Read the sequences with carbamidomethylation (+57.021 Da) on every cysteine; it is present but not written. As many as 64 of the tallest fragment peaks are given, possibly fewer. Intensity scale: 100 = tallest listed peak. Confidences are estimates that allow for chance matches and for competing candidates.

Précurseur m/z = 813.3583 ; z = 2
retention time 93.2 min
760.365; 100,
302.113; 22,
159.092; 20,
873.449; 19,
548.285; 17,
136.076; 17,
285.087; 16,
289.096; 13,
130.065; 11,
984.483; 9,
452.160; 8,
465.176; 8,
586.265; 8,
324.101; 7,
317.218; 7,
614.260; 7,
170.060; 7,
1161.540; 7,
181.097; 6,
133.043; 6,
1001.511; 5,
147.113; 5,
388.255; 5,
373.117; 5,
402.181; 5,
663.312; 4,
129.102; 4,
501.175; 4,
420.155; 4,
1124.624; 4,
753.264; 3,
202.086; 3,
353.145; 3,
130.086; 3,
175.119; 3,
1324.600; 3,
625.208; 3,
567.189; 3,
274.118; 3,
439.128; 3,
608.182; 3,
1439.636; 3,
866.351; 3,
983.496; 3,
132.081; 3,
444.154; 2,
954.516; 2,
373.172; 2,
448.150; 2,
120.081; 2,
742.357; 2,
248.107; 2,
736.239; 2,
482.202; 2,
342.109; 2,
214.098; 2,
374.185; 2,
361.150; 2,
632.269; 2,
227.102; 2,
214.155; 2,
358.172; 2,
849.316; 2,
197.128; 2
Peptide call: WDYCQIPDCAGLK, probability 0.99
PTMs: only the fixed ones; Molecular formula: C71H104N18O22S2; Theoretical neutral mass: 1624.7014 Da; Precursor error: +0.4 ppm; Backbone bonds with an ion: 11 of 12; Source protein: Plasminogen (plg, A0A8C4EPU0); Species: Dicentrarchus labrax; Observed mass: 1624.702 Da; Residues the ladder does not order: G11-L12
Peak assignments:
129.10: y1-H2O
130.09: y1-NH3
133.04: C(cam) immonium
136.08: Y immonium
147.11: y1
159.09: W immonium
274.12: a2
289.10: int. CQ
302.11: b2
317.22: y3
324.10: int. YC
373.12: int. PDC
388.26: y4
402.18: int. CQI
439.13: int. DYC
444.15: int. PDCA
452.16: int. YCQ
465.18: b3
501.18: int. PDCAG
548.29: y5
567.19: int. DYCQ
614.26: int. PDCAGL
625.21: b4
663.31: y6
736.24: b5-NH3
742.36: y7-H2O
753.26: b5
760.37: y7
849.32: b6-NH3
866.35: b6
873.45: y8
983.50: y9-H2O
984.48: y9-NH3
1001.51: y9
1161.54: y10
1324.60: y11
1439.64: y12

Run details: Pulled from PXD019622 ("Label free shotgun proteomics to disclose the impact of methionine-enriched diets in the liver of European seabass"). Origin (species): Dicentrarchus labrax. Conditions of this sample: material: liver; time: 85 days of feeding. Digestion enzyme: trypsin. Measured on Q Exactive.